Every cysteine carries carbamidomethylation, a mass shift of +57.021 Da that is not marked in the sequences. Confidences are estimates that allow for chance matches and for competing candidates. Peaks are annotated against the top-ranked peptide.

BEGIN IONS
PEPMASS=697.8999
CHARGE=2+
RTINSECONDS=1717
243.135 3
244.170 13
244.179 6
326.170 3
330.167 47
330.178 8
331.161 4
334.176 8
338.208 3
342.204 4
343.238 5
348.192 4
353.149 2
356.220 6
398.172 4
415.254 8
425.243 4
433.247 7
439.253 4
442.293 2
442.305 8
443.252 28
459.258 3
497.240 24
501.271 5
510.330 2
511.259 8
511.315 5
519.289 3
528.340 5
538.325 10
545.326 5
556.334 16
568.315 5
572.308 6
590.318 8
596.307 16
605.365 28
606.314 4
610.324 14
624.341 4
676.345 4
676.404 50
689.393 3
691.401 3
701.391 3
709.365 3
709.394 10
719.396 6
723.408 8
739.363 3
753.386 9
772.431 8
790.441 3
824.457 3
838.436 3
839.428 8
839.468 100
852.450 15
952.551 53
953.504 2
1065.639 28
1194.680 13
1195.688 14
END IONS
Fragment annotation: 244.170 -> y2, 343.238 -> y3, 442.305 -> y4, 605.365 -> y5, 676.404 -> y6, 839.468 -> y7, 952.551 -> y8, 1065.639 -> y9, 1194.680 -> y10, 330.167 -> b3, 443.252 -> b4, 556.334 -> b5, 719.396 -> b6, 790.441 -> b7, 953.504 -> b8, 425.243 -> b4-H2O, 538.325 -> b5-H2O, 701.391 -> b6-H2O, 772.431 -> b7-H2O, 415.254 -> a4, 528.340 -> a5, 691.401 -> a6, 689.393 -> p-NH3²⁺, 243.135 -> internal EL, 334.176 -> internal AYV, 338.208 -> internal ELL-H2O, 342.204 -> internal VEL, 348.192 -> internal LYA, 356.220 -> internal ELL, 398.172 -> internal YAY, 433.247 -> internal AYVV, 459.258 -> internal YVVP, 497.240 -> internal YAYV, 511.259 -> internal LYAY, 1195.688 -> y10 M+1
Peptide candidates:
* TVELLYAYVVPK - secure, 99%
Mods: none
Molecular formula: C68H107N13O18
Precursor mass error: -0.3 ppm
Bonds covered: 9 of 11
Observed mass: 1393.785 Da
Residues the ladder does not order: T1-V2, P11-K12

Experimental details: The peptides result from digestion with trypsin. MS instrument: timsTOF Pro.